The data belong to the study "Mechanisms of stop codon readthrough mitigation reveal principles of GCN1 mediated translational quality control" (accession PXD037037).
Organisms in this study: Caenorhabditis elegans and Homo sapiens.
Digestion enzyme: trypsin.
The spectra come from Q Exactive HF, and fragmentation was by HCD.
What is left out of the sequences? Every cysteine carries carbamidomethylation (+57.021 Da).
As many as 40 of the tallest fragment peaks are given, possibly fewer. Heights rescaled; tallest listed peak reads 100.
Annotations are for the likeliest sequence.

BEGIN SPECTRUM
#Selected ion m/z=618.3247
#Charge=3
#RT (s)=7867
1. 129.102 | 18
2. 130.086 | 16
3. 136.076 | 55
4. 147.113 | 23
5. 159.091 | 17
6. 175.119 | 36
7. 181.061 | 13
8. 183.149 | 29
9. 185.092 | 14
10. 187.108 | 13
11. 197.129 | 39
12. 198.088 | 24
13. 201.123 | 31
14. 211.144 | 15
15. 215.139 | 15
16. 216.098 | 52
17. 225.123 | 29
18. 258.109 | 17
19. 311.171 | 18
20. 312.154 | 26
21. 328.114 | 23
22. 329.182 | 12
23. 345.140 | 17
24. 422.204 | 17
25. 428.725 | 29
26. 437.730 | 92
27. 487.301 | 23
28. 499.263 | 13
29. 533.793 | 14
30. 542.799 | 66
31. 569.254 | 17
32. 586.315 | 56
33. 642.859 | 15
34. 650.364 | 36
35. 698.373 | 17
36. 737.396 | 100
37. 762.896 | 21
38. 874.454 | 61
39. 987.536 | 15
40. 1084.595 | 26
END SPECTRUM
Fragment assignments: 175.119 [y1 +R], 487.301 [y4 +AIQ], 650.364 [y5 +Y], 737.396 [y6 +S], 874.454 [y7 +H], 437.730 [y7(2+)], 987.536 [y8 +L], 1084.595 [y9 +P], 542.799 [y9(2+)], 586.315 [y10(2+) +S], 642.859 [y11(2+) +L], 225.123 [b2 +[Gln->pyro-Glu]-QL], 312.154 [b3 +S], 569.254 [b5 +QE], 428.725 [y7-H2O(2+)], 533.793 [y9-H2O(2+)], 698.373 [y12-H2O(2+)], 762.896 [y13-NH3(2+)], 422.204 [b4-H2O], 197.129 [a2], 183.149 [PL-CO internal], 185.092 [SP internal], 198.088 [SQ-H2O internal], 201.123 [LS internal], 211.144 [PL internal], 216.098 [SQ internal], 258.109 [QE internal], 311.171 [LSQ-H2O internal], 329.182 [LSQ internal], 345.140 [SQE internal], 136.076 [immonium Y]
First choice: [Gln->pyro-Glu]-QLSQELSPLHSYAIQR - 0.99
Formula: C82H129N23O26
Calculated mass: 1851.9479 Da
Precursor mass error: +2.3 ppm
Backbone bonds with an ion: 11 of 15
Measured neutral mass: 1851.952 Da
Order not fixed by the main ion series: Q1-L2, Q4-E5, A13-Q15